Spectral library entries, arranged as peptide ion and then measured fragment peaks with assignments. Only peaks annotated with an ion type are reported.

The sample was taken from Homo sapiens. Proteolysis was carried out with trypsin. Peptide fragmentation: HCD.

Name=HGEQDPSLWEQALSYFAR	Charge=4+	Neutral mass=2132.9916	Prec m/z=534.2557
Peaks
• (110.072 6) "imm(H)"
• (120.081 5) "imm(F)"
• (136.076 12) "imm(Y)"
• (159.092 30) "imm(W)"
• (175.120 10) "y1"
• (195.089 7) "b2"
• (240.098 9) "int EQ-18"
• (246.157 8) "y2"
• (258.109 5) "int EQ"
• (306.121 5) "b3-18"
• (311.138 5) "int YF"
• (316.130 13) "int WE"
• (324.131 5) "b3"
• (393.226 30) "y3"
• (444.190 7) "int WEQ"
• (452.191 15) "b4"
• (525.738 5) "b9(2+)"
• (549.206 5) "b5-18"
• (556.290 32) "y4"
• (567.218 64) "b5"
• (581.256 5) "b10-18(2+)"
• (613.302 5) "int PSLWE"
• (643.322 100) "y5"
• (689.803 5) "b12(2+)"
• (733.293 26) "b7-18"
• (751.304 17) "b7"
• (756.406 28) "y6"
• (827.444 17) "y7"
• (846.378 12) "b8-18"
• (864.388 34) "b8"
• (955.504 12) "y8"
• (1050.464 12) "b9"
• (1084.547 10) "y9"
• (1179.517 5) "b10"
P(correct): 99%

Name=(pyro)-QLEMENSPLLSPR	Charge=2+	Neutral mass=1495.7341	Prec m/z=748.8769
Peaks
• (175.119 29) "y1"
• (197.128 16) "a2"
• (201.123 24) "int LS"
• (202.082 5) "int NS"
• (225.124 20) "b2"
• (261.091 32) "int EM"
• (272.172 40) "y2"
• (354.167 77) "b3"
• (359.205 100) "y3"
• (375.133 5) "int MEN"
• (472.289 20) "y4"
• (485.209 18) "b4"
• (585.376 5) "y5"
• (614.246 5) "b5"
• (682.427 74) "y6"
• (769.461 29) "y7"
• (797.316 11) "b7-18"
• (815.325 33) "b7"
• (866.471 17) "y8-17"
• (883.500 73) "y8"
• (994.534 10) "y9-18"
• (995.515 12) "y9-17"
• (1012.544 36) "y9"
P(correct): 99%